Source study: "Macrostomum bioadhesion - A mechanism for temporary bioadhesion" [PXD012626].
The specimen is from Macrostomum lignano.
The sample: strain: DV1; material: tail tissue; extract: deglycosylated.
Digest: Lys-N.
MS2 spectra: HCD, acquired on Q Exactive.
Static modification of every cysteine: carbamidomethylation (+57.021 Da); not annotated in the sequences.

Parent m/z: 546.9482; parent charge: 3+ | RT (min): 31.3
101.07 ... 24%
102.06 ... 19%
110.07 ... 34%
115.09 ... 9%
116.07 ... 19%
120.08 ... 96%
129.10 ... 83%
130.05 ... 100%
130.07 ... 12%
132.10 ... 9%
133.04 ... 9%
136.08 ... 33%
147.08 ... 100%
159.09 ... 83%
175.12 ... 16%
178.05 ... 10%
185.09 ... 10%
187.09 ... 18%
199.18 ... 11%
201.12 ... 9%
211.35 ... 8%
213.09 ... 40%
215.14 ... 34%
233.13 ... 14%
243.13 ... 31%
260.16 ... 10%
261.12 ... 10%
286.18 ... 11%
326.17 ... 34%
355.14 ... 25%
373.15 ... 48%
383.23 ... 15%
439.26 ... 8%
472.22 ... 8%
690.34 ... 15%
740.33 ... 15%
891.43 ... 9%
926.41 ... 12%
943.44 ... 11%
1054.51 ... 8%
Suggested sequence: KSHSGQDWKPDLLQ
Confidence in the match: 90%
Calculated monoisotopic mass: 1637.8162 Da; Mass error: +4.0 ppm; Explained intensity: 44%; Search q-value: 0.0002; Neutral mass: 1637.823 Da
Assigned peaks: 147.08 y1, 260.16 y2, 740.33 b7, 926.41 b8, 1054.51 b9, 690.34 b12^2, 130.05 y1-NH3, 243.13 y2-NH3, 326.17 internal PDL, 439.26 internal PDLL, 101.07 Q immonium, 110.07 H immonium, 159.09 W immonium